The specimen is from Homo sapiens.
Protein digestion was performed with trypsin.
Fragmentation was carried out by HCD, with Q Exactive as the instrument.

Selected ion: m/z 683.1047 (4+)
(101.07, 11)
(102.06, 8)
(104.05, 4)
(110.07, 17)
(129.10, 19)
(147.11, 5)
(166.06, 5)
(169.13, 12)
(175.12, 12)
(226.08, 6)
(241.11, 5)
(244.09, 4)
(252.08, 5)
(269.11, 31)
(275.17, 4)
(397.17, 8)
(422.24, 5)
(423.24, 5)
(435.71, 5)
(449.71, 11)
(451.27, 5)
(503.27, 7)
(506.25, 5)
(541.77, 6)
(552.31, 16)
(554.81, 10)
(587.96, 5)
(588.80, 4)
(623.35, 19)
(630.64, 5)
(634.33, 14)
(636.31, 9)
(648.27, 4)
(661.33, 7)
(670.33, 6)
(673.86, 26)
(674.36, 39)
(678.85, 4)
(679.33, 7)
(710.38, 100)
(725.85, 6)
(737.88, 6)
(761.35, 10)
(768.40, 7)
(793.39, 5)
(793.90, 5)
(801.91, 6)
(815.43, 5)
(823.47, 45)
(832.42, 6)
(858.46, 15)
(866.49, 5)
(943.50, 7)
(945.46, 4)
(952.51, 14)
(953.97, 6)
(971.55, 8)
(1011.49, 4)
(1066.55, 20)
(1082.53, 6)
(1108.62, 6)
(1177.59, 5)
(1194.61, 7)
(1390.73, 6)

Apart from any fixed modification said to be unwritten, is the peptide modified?
No, there is none to report.

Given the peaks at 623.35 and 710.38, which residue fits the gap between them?
The gap is 87.03, which matches serine (S), residue mass 87.03.

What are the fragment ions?
immonium Q 101.07
immonium E 102.06
immonium M 104.05
immonium H 110.07
y1 175.12
int(NE-H2O) 226.08
a2 241.11
int(NE) 244.09
b2 269.11
b3 397.17
b7²⁺ 449.71
y3 451.27
b8²⁺ 506.25
b9²⁺ 541.77
y4 552.31
y10-H2O²⁺ 588.80
y5 623.35
b16³⁺ 636.31
b5 648.27
b11-H2O²⁺ 661.33
b11²⁺ 670.33
precursor-NH3⁴⁺ 678.85
y6 710.38
b6 761.35
b13²⁺ 768.40
y14-H2O²⁺ 815.43
y7 823.47
b14²⁺ 832.42
b16-NH3²⁺ 945.46
y8 952.51
b16²⁺ 953.97
b8 1011.49
y9 1066.55
b9 1082.53
y10-NH3 1177.59
y10 1194.61
y12 1390.73

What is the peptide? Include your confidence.
MHQHNIHLAKEPVQNEISATYIR, probability 99%

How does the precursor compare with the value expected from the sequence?
Calc. m/z 683.1040, error +1.1 ppm.